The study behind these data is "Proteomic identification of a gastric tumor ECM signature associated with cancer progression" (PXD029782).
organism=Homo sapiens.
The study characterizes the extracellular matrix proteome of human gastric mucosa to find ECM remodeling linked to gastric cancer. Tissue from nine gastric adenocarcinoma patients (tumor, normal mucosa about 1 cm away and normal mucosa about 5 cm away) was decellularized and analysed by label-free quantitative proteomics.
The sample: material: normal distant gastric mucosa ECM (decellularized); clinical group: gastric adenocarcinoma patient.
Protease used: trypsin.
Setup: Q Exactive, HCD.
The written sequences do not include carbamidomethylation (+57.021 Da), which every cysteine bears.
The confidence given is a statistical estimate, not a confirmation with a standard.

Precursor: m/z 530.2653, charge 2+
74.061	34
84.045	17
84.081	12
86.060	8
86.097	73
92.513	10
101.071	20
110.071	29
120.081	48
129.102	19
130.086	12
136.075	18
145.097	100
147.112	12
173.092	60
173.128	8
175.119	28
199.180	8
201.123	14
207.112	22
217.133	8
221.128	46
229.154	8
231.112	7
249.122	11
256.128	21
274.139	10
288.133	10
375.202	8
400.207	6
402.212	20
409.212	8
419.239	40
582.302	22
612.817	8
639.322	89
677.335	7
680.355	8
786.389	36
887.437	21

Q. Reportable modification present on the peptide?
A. None to report.

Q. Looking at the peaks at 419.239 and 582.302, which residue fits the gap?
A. With a residue mass of 163.063, tyrosine (Y) matches the gap of 163.063.

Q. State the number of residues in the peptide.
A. 9 amino acid residues.

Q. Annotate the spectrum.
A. 175.119 y1 | 419.239 y3 | 582.302 y4 | 639.322 y5 | 786.389 y6 | 887.437 y7 | 173.092 b2 | 274.139 b3 | 402.212 y3-17 | 256.128 b3-18 | 74.061 a1 | 145.097 a2 | 221.128 int(TF-28) | 231.112 int(TF-18) | 249.122 int(TF) | 120.081 immonium F | 136.075 immonium Y

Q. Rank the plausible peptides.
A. {"TATFGYPFR": "high, 99%"}

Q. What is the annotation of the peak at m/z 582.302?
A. m/z 582.302 represents y4, namely the last 4 residues (YPFR), charge 1+.

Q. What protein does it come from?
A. Synaptophysin-like protein 1 (SYPL1, Q16563), residues 75 to 83.

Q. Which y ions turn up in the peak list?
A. y1, y3, y4, y5, y6 and y7.

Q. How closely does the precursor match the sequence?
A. Error in ppm: -2.3 (calculated m/z 530.2665).